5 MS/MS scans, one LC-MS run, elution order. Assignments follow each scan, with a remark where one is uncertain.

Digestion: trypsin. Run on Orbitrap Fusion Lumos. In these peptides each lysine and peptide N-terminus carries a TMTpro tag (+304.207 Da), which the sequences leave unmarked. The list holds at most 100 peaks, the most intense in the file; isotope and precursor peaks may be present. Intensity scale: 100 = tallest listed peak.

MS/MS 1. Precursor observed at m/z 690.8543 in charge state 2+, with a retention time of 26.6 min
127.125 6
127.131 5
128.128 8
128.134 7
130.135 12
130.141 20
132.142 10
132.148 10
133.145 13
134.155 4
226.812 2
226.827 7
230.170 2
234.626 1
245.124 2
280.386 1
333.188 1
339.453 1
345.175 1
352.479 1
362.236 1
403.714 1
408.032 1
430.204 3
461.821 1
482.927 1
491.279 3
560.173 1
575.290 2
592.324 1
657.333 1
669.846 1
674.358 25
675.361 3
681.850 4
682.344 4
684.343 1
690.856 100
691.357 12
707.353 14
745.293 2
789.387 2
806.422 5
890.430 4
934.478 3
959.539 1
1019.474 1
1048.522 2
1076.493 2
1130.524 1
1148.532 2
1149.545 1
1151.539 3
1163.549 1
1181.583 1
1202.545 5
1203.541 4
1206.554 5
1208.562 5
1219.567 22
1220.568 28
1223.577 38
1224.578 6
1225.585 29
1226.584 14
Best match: GETDVQNASR
Probability correct: 0.99
Backbone bonds with an ion: 7 of 9
Organism: Bdellovibrio bacteriovorus
What each peak is:
333.188 → y3 +ASR
575.290 → y5 +QN
674.358 → y6 +V
789.387 → y7 +D
890.430 → y8 +T
1019.474 → y9 +E
362.236 → b1 +G
491.279 → b2 +E
592.324 → b3 +T
707.353 → b4 +D
806.422 → b5 +V
934.478 → b6 +Q
1048.522 → b7 +N
245.124 → y2-NH3
430.204 → y4-NH3
657.333 → y6-NH3
681.850 → precursor-H2O²⁺
682.344 → precursor-NH3²⁺
690.856 → precursor²⁺
127.125 → reporter ion
127.131 → reporter ion
128.128 → reporter ion
128.134 → reporter ion
130.135 → reporter ion
130.141 → reporter ion
132.142 → reporter ion
132.148 → reporter ion
133.145 → reporter ion
134.155 → reporter ion
675.361 → y6 13C
691.357 → precursor²⁺ 13C

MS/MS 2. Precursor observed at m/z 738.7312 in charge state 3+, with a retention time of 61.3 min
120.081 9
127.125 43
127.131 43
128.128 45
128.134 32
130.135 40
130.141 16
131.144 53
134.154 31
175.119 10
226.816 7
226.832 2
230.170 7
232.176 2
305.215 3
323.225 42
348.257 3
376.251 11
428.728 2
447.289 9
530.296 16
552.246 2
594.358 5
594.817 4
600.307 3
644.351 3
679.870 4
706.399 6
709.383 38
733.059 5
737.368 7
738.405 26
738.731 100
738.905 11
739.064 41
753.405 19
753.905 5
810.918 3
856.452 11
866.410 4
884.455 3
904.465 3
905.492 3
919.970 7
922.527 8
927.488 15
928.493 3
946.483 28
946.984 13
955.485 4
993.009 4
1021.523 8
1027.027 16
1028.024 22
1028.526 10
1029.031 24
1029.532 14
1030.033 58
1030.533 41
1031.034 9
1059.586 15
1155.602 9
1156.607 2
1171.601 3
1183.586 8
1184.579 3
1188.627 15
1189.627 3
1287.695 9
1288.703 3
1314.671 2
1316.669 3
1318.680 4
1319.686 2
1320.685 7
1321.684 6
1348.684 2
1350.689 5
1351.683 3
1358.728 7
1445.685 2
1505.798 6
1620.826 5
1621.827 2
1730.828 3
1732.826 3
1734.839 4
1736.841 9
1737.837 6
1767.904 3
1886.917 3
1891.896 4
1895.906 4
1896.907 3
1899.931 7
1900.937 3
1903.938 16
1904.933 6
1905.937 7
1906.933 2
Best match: unassigned

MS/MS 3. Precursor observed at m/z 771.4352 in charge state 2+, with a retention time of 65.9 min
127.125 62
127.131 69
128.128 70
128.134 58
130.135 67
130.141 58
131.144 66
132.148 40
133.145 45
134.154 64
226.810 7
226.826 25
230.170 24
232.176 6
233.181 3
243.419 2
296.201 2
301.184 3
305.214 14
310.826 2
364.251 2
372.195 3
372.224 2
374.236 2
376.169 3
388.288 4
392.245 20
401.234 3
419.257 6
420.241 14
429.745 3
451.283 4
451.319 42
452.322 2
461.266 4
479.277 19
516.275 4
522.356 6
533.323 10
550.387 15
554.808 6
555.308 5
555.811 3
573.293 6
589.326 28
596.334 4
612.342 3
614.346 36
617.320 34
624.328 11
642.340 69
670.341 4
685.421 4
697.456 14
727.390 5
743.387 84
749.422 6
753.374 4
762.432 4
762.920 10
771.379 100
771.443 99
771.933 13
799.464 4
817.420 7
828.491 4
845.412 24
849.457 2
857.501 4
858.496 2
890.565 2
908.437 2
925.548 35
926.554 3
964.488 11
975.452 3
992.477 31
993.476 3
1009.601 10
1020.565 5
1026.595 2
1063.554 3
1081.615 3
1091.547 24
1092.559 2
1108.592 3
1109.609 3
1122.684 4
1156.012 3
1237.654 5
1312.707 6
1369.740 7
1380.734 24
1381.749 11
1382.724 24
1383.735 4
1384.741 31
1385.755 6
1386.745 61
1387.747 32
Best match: D(-18.01)NTPMFVK
Probability correct: 0.25
Next best: DNT(-18.01)PMFVK, 0.10; anything else, 0.65
The peaks do not settle the modification site.
What each peak is for the leading candidate:
451.319 → y1 +K
550.387 → y2 +V
697.456 → y3 +F
828.491 → y4 +M
925.548 → y5 +P
1026.595 → y6 +T
516.275 → b2 +D(-18.01)N
617.320 → b3 +T
845.412 → b5 +PM
992.477 → b6 +F
1091.547 → b7 +V
975.452 → b6-NH3
374.236 → a1
589.326 → a3
817.420 → a5
964.488 → a6
1063.554 → a7
762.432 → precursor-H2O²⁺
762.920 → precursor-NH3²⁺
376.169 → int(PMF)
305.214 → intact tag
127.125 → reporter ion
127.131 → reporter ion
128.128 → reporter ion
128.134 → reporter ion
130.135 → reporter ion
130.141 → reporter ion
131.144 → reporter ion
132.148 → reporter ion
133.145 → reporter ion
134.154 → reporter ion
452.322 → y1 13C
926.554 → y5 13C
993.476 → b6 13C
1092.559 → b7 13C

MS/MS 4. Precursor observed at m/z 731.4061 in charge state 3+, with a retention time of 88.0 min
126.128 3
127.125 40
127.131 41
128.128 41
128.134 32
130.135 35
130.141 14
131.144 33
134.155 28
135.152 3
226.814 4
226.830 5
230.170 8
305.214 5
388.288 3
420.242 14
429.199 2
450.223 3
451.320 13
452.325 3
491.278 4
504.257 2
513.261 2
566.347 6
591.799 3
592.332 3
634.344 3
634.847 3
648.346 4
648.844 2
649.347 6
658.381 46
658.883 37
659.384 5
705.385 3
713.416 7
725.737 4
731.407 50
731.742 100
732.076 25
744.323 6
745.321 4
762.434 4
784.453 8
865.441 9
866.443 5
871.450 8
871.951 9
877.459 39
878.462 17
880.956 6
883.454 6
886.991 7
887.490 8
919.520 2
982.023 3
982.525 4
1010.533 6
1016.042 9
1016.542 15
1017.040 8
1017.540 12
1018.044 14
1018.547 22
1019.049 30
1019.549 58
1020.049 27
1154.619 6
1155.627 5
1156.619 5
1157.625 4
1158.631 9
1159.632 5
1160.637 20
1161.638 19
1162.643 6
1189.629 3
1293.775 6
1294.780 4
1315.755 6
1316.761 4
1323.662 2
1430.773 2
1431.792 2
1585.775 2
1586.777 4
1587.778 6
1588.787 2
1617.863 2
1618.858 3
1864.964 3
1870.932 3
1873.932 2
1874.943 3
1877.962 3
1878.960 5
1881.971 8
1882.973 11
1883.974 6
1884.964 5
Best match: unassigned

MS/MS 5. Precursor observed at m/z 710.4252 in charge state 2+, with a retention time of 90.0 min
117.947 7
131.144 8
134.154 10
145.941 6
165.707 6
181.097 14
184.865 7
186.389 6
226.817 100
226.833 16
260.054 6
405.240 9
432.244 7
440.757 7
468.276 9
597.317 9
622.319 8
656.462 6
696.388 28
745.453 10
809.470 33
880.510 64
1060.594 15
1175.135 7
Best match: YQ(+0.98)VLAPTLIP
Probability correct: 0.99
Backbone bonds with an ion: 5 of 9
Organism: Bdellovibrio bacteriovorus
What each peak is:
468.276 → b1 +Y
597.317 → b2 +Q(+0.98)
696.388 → b3 +V
809.470 → b4 +L
880.510 → b5 +A
1060.594 → b7-H2O
131.144 → reporter ion
134.154 → reporter ion